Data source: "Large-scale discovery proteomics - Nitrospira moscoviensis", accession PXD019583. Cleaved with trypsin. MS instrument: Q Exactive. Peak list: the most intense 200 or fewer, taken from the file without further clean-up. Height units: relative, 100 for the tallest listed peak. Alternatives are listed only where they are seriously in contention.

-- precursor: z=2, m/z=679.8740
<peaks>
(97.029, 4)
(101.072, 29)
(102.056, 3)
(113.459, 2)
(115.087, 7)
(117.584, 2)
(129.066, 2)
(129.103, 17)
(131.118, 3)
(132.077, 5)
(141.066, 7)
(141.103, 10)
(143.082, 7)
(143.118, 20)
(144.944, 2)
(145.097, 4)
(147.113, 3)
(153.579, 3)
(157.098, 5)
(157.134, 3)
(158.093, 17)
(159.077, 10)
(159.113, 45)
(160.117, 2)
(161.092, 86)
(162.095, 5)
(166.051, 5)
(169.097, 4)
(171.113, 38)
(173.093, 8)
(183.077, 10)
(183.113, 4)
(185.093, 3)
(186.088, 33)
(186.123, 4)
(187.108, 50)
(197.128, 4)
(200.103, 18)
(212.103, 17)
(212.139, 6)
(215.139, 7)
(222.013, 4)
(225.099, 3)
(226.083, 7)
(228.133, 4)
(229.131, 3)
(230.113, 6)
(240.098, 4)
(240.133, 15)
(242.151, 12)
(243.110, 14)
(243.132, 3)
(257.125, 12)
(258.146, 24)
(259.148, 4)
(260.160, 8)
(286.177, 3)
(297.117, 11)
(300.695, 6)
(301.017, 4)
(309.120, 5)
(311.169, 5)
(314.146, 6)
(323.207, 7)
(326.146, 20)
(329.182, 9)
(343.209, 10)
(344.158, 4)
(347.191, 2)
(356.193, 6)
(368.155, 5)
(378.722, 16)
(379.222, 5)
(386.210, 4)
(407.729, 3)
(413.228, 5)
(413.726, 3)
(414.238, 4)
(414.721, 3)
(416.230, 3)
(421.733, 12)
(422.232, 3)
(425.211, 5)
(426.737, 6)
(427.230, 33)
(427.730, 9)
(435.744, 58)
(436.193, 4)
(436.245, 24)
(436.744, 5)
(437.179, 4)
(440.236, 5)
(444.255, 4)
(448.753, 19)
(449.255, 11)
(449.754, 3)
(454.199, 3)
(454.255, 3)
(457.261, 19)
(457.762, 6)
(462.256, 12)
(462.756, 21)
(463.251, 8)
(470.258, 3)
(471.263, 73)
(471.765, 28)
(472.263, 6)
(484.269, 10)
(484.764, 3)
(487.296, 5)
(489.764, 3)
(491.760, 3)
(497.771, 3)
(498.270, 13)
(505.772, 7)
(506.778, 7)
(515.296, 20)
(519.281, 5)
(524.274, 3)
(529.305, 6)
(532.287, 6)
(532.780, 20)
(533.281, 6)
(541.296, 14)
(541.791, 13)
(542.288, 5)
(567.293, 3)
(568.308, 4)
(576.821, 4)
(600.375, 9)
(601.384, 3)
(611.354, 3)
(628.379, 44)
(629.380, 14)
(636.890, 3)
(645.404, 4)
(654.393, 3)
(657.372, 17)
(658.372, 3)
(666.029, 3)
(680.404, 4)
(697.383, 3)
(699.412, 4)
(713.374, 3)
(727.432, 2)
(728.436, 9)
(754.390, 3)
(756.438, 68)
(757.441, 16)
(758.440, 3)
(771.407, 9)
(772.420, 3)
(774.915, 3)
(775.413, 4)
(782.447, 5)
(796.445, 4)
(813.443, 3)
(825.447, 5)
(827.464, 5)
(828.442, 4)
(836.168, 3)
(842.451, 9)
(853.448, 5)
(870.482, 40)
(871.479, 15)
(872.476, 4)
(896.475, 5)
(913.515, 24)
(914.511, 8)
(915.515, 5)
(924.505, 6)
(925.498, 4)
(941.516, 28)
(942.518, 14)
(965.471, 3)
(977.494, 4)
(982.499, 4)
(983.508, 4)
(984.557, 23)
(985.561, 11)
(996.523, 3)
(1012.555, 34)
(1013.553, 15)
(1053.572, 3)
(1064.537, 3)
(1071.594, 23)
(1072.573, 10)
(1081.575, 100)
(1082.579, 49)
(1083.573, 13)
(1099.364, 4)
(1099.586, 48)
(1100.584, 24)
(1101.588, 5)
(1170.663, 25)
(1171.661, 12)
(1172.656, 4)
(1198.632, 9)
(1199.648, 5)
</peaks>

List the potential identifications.
VSRTALQNAASVAA
Match confidence: very high, 99%
Other possibilities: none

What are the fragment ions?
101.072 imm Q
141.066 int. AS-H2O
143.082 y2-H2O
143.118 int. VA-CO
145.097 int. TA-CO
158.093 int. NA-CO
159.077 int. AS
159.113 a2
160.117 a2 M+1
161.092 y2
162.095 y2 M+1
169.097 b2-H2O
171.113 int. VA
173.093 int. TA
186.088 int. NA
187.108 b2
212.103 int. AAS-H2O
230.113 int. AAS
240.133 int. ASV-H2O
242.151 y3-H2O
243.110 int. QN
257.125 int. NAA
258.146 int. ASV
259.148 int. ASV M+1
260.160 y3
286.177 int. TAL
314.146 int. QNA
329.182 y4-H2O
343.209 b3
344.158 int. NAAS
347.191 y4
356.193 int. LQN
378.722 b7^2
379.222 b7^2 M+1
414.238 int. TALQ
426.737 b8-H2O^2
427.230 b4-NH3
435.744 b8^2
436.245 b8^2 M+1
436.744 b8^2 M+2
444.255 b4
462.256 b9-H2O^2
471.263 b9^2
471.765 b9^2 M+1
472.263 b9^2 M+2
487.296 a5
497.771 b10-H2O^2
498.270 b5-NH3
506.778 b10^2
515.296 b5
541.296 b11-H2O^2
611.354 b6-NH3
628.379 b6
629.380 b6 M+1
756.438 b7
757.441 b7 M+1
758.440 b7 M+2
853.448 b8-NH3
870.482 b8
871.479 b8 M+1
872.476 b8 M+2
941.516 b9
942.518 b9 M+1
984.557 a10
985.561 a10 M+1
1012.555 b10
1013.553 b10 M+1
1071.594 a11
1081.575 b11-H2O
1082.579 b11-H2O M+1
1099.586 b11
1100.584 b11 M+1
1101.588 b11 M+2